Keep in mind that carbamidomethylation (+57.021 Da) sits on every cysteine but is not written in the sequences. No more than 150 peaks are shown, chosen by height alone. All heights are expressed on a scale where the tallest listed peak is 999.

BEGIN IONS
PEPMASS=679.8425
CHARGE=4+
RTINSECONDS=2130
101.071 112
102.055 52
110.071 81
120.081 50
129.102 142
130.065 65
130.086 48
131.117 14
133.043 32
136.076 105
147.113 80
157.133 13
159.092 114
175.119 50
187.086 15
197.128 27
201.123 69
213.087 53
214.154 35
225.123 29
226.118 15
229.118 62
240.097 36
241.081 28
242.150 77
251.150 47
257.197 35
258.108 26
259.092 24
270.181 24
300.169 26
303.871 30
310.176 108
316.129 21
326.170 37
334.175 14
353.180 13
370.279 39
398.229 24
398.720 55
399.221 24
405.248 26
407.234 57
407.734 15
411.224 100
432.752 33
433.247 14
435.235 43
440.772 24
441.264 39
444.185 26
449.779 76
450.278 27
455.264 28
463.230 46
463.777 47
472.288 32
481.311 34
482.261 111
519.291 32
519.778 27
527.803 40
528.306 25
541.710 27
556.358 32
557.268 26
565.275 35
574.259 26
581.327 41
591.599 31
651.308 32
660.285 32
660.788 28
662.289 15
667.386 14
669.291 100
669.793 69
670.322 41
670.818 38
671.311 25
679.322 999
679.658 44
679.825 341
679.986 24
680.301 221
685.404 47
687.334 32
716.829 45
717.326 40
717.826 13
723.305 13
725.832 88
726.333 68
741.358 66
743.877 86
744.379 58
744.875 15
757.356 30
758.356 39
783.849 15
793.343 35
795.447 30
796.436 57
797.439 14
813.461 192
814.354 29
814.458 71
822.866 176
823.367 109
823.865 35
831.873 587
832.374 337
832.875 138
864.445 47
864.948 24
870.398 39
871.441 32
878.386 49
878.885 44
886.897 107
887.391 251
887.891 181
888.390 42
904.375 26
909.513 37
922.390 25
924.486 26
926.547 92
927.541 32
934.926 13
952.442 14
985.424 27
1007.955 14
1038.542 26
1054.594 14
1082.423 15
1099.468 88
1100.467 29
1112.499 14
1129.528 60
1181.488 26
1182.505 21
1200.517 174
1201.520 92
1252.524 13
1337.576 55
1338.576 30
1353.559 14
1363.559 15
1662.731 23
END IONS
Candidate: KKIWEQIQPDLHTNDECVATYK
Confidence: confident, 99%
Close rivals: none in contention
Chemical formula: C120H186N32O38S; Calculated monoisotopic mass: 2715.3327 Da; Matched intensity: 62%; Backbone bonds with an ion: 19 of 21; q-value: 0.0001; Taxon: Homo sapiens; Neutral mass: 2715.341 Da
Labelled peaks:
147.113,y1
310.176,y2
411.224,y3
482.261,y4
581.327,y5
741.358,y6
870.398,y7
985.424,y8
1099.468,y9
1200.517,y10
1337.576,y11
669.291,y11 2+
725.832,y12 2+
1662.731,y14
831.873,y14 2+
952.442,y16 2+
257.197,b2
129.102,b2 2+
370.279,b3
556.358,b4
685.404,b5
813.461,b6
407.234,b6 2+
926.547,b7
463.777,b7 2+
1054.594,b8
527.803,b8 2+
130.086,y1-NH3
660.285,y11-H2O 2+
716.829,y12-H2O 2+
822.866,y14-H2O 2+
886.897,y15-H2O 2+
887.391,y15-NH3 2+
1007.955,y17-NH3 2+
667.386,b5-H2O
795.447,b6-H2O
796.436,b6-NH3
398.229,b6-H2O 2+
398.720,b6-NH3 2+
909.513,b7-NH3
455.264,b7-NH3 2+
519.291,b8-NH3 2+
201.123,internal DL-CO
213.087,internal PD
214.154,internal QI-CO
226.118,internal QP
229.118,internal DL
240.097,internal EQ-H2O
242.150,internal QI
251.150,internal LH
258.108,internal EQ
300.169,internal IW
316.129,internal WE
326.170,internal PDL
444.185,internal WEQ
463.230,internal PDLH
557.268,internal IWEQ
101.071,Q immonium
102.055,E immonium
110.071,H immonium
133.043,C(cam) immonium
136.076,Y immonium
159.092,W immonium
399.221,b6-NH3 2+ isotope
407.734,b6 2+ isotope
528.306,b8 2+ isotope
660.788,y11-H2O 2+ isotope
669.793,y11 2+ isotope
717.326,y12-H2O 2+ isotope
717.826,y12-H2O 2+ 2nd isotope
726.333,y12 2+ isotope
797.439,b6-NH3 isotope
814.458,b6 isotope
823.367,y14-H2O 2+ isotope
823.865,y14-H2O 2+ 2nd isotope
832.374,y14 2+ isotope
832.875,y14 2+ 2nd isotope
887.891,y15-NH3 2+ isotope
888.390,y15-NH3 2+ 2nd isotope
1100.467,y9 isotope
1201.520,y10 isotope
1338.576,y11 isotope

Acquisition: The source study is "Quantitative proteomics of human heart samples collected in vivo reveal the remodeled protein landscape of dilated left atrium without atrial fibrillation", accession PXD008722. Source organism: Homo sapiens. Recorded for this sample: material: right atrium biopsy; clinical group: mitral valve regurgitation; fraction: 6. Cleavage enzyme: trypsin. The measurements used Q Exactive as the mass spectrometer and HCD for fragmentation.